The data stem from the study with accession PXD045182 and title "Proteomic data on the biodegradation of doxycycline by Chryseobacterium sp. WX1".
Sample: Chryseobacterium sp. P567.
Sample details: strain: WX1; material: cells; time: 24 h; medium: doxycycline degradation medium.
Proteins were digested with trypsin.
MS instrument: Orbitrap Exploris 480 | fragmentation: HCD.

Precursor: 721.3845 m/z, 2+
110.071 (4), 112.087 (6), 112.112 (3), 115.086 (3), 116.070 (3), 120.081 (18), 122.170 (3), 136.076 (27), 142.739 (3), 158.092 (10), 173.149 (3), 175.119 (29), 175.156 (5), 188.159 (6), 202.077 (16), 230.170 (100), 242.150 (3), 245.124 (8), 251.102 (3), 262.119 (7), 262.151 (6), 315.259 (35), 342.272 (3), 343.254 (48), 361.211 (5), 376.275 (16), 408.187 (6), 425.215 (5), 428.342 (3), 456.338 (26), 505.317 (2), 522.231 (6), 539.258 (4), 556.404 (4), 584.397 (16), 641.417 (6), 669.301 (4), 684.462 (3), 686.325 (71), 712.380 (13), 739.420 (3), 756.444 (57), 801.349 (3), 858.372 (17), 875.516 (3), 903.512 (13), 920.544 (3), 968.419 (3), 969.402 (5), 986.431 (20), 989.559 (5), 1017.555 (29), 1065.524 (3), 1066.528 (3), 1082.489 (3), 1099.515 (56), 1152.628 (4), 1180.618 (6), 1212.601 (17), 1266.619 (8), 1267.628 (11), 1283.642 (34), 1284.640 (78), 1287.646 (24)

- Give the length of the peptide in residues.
  The peptide is 10 residues long.

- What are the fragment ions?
  y1 +R at 175.119, y2 +S at 262.151, y3 +Y at 425.215, y4 +N at 539.258, y5 +F at 686.325, y6 +N[Deamidated] at 801.349, y7 +G at 858.372, y8 +Q at 986.431, y9 +L at 1099.515, b1 +[TMT6plex]-I at 343.254, b2 +L at 456.338, b3 +Q at 584.397, b4 +G at 641.417, b5 +N[Deamidated] at 756.444, b6 +F at 903.512, b7 +N at 1017.555, b8 +Y at 1180.618, y1-NH3 at 158.092, y2-NH3 at 245.124, y3-NH3 at 408.187, y4-NH3 at 522.231, y5-NH3 at 669.301, y8-H2O at 968.419, y8-NH3 at 969.402, y9-NH3 at 1082.489, b5-NH3 at 739.420, a1 at 315.259, a2 at 428.342, a3 at 556.404, a6 at 875.516, a7 at 989.559, a8 at 1152.628, p-H2O++ at 712.380, internal LQ at 242.150, internal YS at 251.102, internal FN at 262.119, imm R-NH3 at 112.087, imm F at 120.081, imm Y at 136.076, intact tag at 230.170

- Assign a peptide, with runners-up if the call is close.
  [TMT6plex]-ILQGN[Deamidated]FNYSR (almost certain, 99%)

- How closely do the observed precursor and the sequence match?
  The theoretical value, m/z 721.3855, yields a relative error of -1.4 ppm.

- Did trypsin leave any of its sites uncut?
  It has none.

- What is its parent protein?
  Carboxypeptidase-like regulatory domain-containing protein (EU348_16000, A0A411DQE6, Chryseobacterium indologenes), residues 623 to 632.

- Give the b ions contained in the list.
  b1, b2, b3, b4, b5, b6, b7 and b8.